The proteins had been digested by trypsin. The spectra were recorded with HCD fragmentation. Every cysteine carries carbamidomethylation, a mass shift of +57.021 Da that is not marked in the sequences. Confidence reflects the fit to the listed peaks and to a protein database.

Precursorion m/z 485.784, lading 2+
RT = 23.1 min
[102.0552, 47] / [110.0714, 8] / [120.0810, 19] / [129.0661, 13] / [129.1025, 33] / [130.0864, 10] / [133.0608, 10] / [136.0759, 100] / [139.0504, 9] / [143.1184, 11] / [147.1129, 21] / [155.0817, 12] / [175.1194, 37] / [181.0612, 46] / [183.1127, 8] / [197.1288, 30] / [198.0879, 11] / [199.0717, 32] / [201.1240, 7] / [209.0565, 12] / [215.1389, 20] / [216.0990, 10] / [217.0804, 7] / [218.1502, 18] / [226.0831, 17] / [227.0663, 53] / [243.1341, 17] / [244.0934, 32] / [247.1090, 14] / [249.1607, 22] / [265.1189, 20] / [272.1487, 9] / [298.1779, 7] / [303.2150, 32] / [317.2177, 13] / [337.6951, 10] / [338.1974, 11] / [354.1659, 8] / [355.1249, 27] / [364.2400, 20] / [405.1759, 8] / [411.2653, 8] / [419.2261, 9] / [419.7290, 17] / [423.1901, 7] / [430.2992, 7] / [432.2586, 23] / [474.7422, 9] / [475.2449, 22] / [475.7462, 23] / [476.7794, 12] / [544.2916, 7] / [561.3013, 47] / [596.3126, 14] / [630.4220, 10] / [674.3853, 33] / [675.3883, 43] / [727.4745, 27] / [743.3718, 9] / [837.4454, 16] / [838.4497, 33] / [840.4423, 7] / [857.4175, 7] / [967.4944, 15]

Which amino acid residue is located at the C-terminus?
Lysine (K)

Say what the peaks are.
  147.1129 y1+
  218.1502 y2+
  317.2177 y3+
  430.2992 y4+
  630.4220 y6+
  727.4745 y7+
  364.2400 y7++
  244.0934 b2+
  129.1025 y1-H2O+
  130.0864 y1-NH3+
  201.1240 y2-NH3+
  226.0831 b2-H2O+
  227.0663 b2-NH3+
  216.0990 a2+
  476.7794 p-H2O++
  298.1779 internal PSL

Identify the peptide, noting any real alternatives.
1. QDPSLIVAK [confident]

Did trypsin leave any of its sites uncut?
Missed sites: 0.

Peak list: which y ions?
y1, y2, y3, y4, y6 and y7.

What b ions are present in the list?
b2.

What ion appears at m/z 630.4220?
The peak at m/z 630.4220 is the ion y6+, which here means the last 6 residues (SLIVAK), charge 1+.